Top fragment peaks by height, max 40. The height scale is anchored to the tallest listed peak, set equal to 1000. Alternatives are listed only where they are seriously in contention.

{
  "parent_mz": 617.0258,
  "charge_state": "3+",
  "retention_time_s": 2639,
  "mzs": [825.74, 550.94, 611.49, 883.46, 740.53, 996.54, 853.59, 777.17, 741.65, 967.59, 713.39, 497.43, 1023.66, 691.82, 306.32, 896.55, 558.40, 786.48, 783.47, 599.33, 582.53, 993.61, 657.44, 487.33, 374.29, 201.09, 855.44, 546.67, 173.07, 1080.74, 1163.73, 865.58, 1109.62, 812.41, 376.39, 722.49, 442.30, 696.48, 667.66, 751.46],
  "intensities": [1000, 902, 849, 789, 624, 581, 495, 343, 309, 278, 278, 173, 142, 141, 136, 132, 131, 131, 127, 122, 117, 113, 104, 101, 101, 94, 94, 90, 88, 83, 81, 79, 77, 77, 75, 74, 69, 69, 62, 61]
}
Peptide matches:
* HLAFEDLGLLEPLLLR (90%)
Modified residues: none
Theoretical neutral mass: 1848.0509 Da
Share of listed intensity explained: 51%
Cleavages seen: 7 of 15
Neutral mass: 1848.056 Da
Identified fragments: y3++ 201.09, y5++ 306.32, b8++ 442.30, y4-NH3 497.43, y5 611.49, b6 713.39, y6-H2O 722.49, y6 740.53, y6 isotope 741.65, y7 853.59, b8-H2O 865.58, b8 883.46, b9 996.54, y9 1023.66, b10 1109.62

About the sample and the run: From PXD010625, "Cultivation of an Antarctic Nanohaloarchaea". Recorded for this sample: run type: fraction series; organism: Candidatus Nanohaloarchaeum antarcticus with Halorubrum lacusprofundi (enrichment co-culture); material: cells (whole cell protein extract); extract: SDS-PAGE gel slice, in-gel trypsin digest; fraction: gel slice below 52 kDa. Proteins were subjected to digestion with trypsin. Measurements were performed with Orbitrap Fusion Lumos as the instrument. The fragment scans are low resolution (about ±0.5 m/z).